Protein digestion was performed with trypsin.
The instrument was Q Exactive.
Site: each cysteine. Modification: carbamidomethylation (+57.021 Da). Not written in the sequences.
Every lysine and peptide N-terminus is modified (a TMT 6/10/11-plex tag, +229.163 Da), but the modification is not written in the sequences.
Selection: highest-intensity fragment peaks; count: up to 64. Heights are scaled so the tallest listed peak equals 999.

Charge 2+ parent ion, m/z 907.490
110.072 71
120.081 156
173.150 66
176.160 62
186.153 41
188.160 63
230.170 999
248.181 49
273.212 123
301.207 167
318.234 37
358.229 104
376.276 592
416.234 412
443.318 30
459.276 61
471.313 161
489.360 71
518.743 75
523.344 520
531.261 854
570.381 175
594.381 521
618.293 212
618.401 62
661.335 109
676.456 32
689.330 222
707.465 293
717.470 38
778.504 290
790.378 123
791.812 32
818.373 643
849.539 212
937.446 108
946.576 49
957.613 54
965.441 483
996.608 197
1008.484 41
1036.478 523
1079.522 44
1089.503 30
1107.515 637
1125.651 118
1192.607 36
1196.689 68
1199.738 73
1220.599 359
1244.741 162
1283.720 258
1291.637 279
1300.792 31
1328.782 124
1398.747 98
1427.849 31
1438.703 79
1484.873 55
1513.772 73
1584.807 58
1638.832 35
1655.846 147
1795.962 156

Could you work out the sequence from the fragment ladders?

The neutral mass of the precursor (m/z 907.490, 2+) is 1812.965 Da.

Reading from the C-terminal end, the y series starts at water plus a proton (19.018):
y1 376.276: +357.258 = K(+229.16)
y2 523.344: +147.068 = F
y3 594.381: +71.037 = A
y4 707.465: +113.084 = L/I
y5 778.504: +71.039 = A
y6 849.539: +71.035 = A
y7 996.608: +147.069 = F
y8 1125.651: +129.043 = E
y9 1196.689: +71.038 = A
y10 1283.720: +87.031 = S
y11 1398.747: +115.027 = D
y12 1513.772: +115.025 = D
From the end of the y ladder to the whole peptide (MH+): 300.20 = A with the terminal +229.16

Series: b; read from: N-terminus; start: a proton (1.007):
b1 301.207: +300.200 = A with the terminal +229.16
b2 416.234: +115.027 = D
b3 531.261: +115.027 = D
b4 618.293: +87.032 = S
b5 689.330: +71.037 = A
b6 818.373: +129.043 = E
b7 965.441: +147.068 = F
b8 1036.478: +71.037 = A
b9 1107.515: +71.037 = A
b10 1220.599: +113.084 = L/I
b11 1291.637: +71.038 = A
b12 1438.703: +147.066 = F
Taking water and the last b ion from MH+ leaves 357.26 = K(+229.16)

The peptide matched here is ADDSAEFAALAFK; its mass is calculated as 1812.966 Da. The masses do not tell L from I, so that choice is not read from the ladders.

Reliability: 0.99
Fragment ions: 120.081 (imm. F) | 230.170 (tag ion) | 273.212 (a1) | 301.207 (b1) | 376.276 (y1) | 416.234 (b2) | 523.344 (y2) | 531.261 (b3) | 594.381 (y3) | 618.293 (b4) | 661.335 (a5) | 689.330 (b5) | 707.465 (y4) | 778.504 (y5) | 790.378 (a6) | 818.373 (b6) | 849.539 (y6) | 937.446 (a7) | 965.441 (b7) | 996.608 (y7) | 1008.484 (a8) | 1036.478 (b8) | 1079.522 (a9) | 1089.503 (b9-H2O) | 1107.515 (b9) | 1125.651 (y8) | 1192.607 (a10) | 1196.689 (y9) | 1220.599 (b10) | 1283.720 (y10) | 1291.637 (b11) | 1398.747 (y11) | 1438.703 (b12) | 1513.772 (y12)